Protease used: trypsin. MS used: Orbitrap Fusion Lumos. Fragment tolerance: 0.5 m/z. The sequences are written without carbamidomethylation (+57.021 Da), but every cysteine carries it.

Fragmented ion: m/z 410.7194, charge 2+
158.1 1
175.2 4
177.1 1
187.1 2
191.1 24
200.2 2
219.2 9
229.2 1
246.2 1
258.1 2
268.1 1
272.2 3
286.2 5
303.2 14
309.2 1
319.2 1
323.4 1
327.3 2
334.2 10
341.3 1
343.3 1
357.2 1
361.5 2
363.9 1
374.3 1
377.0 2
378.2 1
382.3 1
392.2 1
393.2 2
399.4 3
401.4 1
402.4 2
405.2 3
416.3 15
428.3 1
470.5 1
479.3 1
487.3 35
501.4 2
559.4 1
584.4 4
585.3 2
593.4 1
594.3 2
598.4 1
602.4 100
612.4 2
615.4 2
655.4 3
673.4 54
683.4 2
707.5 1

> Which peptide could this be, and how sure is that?
FADAIGAR
How sure: 0.99
Close rivals: n/a

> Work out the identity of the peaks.
y1	175.2
a2	191.1
b2	219.2
y3-17	286.2
y3	303.2
b3	334.2
y4-17	399.4
b4	405.2
y4	416.3
y5	487.3
y6-18	584.4
y6	602.4
y7-18	655.4
y7	673.4

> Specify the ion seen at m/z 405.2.
The peak at m/z 405.2 is b4: the first 4 residues (FADA), charge 1+.

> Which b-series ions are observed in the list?
b2, b3 and b4.

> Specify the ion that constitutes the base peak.
The peak at m/z 602.4 belongs to y6, i.e. the last 6 residues (DAIGAR), charge 1+.

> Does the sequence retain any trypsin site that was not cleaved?
The peptide contains none.